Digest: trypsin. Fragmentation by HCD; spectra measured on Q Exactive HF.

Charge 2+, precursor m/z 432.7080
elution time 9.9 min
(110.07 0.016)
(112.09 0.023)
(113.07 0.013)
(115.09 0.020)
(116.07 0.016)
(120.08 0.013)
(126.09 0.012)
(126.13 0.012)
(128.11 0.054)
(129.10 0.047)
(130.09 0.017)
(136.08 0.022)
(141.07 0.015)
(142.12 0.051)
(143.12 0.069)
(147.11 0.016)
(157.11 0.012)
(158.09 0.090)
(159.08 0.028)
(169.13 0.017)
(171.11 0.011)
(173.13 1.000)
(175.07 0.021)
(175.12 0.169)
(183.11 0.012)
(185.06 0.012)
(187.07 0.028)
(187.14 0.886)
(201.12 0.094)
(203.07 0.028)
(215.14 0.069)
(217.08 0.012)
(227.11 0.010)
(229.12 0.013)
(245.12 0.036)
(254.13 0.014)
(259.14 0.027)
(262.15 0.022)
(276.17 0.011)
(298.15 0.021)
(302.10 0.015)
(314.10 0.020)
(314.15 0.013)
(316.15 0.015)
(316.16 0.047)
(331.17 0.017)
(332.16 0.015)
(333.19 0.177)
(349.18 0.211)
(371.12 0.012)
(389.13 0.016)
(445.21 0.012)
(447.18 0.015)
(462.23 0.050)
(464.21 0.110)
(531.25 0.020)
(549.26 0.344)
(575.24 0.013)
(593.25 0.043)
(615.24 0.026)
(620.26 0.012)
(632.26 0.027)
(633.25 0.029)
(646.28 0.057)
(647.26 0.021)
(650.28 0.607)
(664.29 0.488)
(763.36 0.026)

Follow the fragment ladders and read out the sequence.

The precursor at m/z 432.7080, charge 2+, has a neutral mass of 863.401 Da.

With water plus a proton (19.018) as the starting point, the y ladder from the C-terminus reads:
y1 175.12: +156.10 = R
y2 262.15: +87.03 = S
y3 349.18: +87.03 = S
y4 464.21: +115.03 = D
y5 593.25: +129.04 = E
y6 650.28: +57.03 = G
y7 763.36: +113.08 = L/I
Final y -> MH+: 101.05 = T

The peptide assignment is TLGEDSSR, for which the calculated mass is 863.398 Da. The masses do not tell L from I, so that choice is not read from the ladders.

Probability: 0.99
Matched peaks:
immonium R-NH3 112.09
internal-LG-CO 143.12
y1-H2O 157.11
y1-NH3 158.09
internal-GE-CO 159.08
internal-LG 171.11
internal-SS 175.07
y1 175.12
internal-DS-H2O 185.06
internal-GE 187.07
a2 187.14
internal-DS 203.07
b2 215.14
y2-NH3 245.12
y2 262.15
internal-GED 302.10
y3-H2O 331.17
y3-NH3 332.16
y3 349.18
internal-GEDS 389.13
y4-NH3 447.18
y4 464.21
y5-H2O 575.24
y5 593.25
y6-H2O 632.26
y6-NH3 633.25
y6 650.28
y7 763.36